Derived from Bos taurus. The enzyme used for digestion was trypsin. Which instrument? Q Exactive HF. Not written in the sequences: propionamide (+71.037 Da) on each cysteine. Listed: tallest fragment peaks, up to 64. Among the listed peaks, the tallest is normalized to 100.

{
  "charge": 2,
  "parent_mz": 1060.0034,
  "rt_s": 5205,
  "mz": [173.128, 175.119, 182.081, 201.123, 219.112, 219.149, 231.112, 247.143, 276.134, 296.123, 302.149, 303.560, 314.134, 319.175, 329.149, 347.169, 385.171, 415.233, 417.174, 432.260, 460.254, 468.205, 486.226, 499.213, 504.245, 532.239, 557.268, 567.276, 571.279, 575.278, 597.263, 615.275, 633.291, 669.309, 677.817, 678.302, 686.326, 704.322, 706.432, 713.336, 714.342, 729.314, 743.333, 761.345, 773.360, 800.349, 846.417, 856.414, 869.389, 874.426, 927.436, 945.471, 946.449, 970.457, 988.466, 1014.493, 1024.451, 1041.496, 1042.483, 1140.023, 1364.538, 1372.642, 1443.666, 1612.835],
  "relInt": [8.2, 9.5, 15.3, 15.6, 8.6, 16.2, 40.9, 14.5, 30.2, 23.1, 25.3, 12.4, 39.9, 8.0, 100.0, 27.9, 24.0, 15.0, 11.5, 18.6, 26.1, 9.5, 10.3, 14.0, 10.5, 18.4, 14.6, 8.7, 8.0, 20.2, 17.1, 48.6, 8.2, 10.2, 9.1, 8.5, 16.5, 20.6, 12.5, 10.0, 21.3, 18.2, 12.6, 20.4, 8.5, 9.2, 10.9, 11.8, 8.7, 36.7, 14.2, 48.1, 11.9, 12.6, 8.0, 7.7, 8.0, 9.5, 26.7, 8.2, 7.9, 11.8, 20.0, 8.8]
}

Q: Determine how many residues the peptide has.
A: The peptide is 20 residues long.

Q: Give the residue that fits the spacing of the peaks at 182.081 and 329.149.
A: Observed difference: 147.068. Matching residue: phenylalanine (F). Residue mass: 147.068.

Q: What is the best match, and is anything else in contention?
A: AGFALDEGLANPTDAFTVFY
Probability: 99%

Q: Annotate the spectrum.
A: [(173.128, "int. TV-CO"), (182.081, "y1+"), (201.123, "int. TV"), (219.112, "int. FA"), (219.149, "int. VF-CO"), (247.143, "int. VF"), (276.134, "b3+"), (296.123, "int. PTD-H2O"), (314.134, "int. PTD"), (319.175, "a4+"), (329.149, "y2+"), (347.169, "b4+"), (385.171, "int. PTDA"), (432.260, "a5+"), (460.254, "b5+"), (532.239, "int. PTDAF"), (557.268, "b6-H2O+"), (575.278, "b6+"), (633.291, "int. PTDAFT"), (704.322, "b7+"), (743.333, "b8-H2O+"), (761.345, "b8+"), (856.414, "b9-H2O+"), (874.426, "b9+"), (945.471, "b10+"), (1041.496, "b11-H2O+"), (1042.483, "b11-NH3+"), (1372.642, "b14+"), (1443.666, "b15+")]

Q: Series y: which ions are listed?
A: y1 and y2.

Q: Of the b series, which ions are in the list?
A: b3, b4, b5, b6, b7, b8, b9, b10, b14 and b15.

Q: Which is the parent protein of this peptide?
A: N-acyl-aliphatic-L-amino acid amidohydrolase (ACY1, F1MR63), residues 186 to 205.

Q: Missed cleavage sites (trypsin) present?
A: No, none.